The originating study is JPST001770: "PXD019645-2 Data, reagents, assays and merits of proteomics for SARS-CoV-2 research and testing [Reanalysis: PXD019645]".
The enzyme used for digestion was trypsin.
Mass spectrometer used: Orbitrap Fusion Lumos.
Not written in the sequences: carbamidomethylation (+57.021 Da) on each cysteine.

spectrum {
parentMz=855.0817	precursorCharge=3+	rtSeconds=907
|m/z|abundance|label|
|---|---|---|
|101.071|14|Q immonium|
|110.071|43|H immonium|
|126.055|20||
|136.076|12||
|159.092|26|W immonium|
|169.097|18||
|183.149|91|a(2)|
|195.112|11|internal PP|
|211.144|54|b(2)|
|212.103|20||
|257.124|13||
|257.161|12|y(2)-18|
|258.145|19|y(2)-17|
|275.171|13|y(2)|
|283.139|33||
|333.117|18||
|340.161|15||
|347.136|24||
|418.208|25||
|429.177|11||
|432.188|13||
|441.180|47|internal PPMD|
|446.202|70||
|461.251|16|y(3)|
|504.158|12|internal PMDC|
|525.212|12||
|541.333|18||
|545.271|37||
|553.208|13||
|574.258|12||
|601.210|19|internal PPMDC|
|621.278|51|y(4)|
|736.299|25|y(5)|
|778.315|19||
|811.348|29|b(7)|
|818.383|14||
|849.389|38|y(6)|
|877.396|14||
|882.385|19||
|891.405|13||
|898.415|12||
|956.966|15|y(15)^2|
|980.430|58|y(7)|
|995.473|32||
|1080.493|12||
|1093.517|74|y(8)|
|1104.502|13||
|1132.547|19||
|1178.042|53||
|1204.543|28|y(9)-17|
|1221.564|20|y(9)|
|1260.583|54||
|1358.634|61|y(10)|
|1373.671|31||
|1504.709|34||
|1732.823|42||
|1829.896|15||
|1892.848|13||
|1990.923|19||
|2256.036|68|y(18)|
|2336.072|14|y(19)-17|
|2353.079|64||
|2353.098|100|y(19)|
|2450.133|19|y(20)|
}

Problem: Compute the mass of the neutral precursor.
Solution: Neutral mass: 2562.223 Da; formula: (m/z − 1.00728) × 3.

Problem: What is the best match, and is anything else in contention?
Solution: LPPPMDCPIALHQLMLDCWQK
Confidence: 0.99
Other candidates: -

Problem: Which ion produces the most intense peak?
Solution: mz=2353.098; ion=y(19); description=the last 19 residues (PPMDCPIALHQLMLDCWQK), charge 1+

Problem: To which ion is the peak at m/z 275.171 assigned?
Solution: For m/z 275.171, the assignment is y(2): the last 2 residues (QK), charge 1+.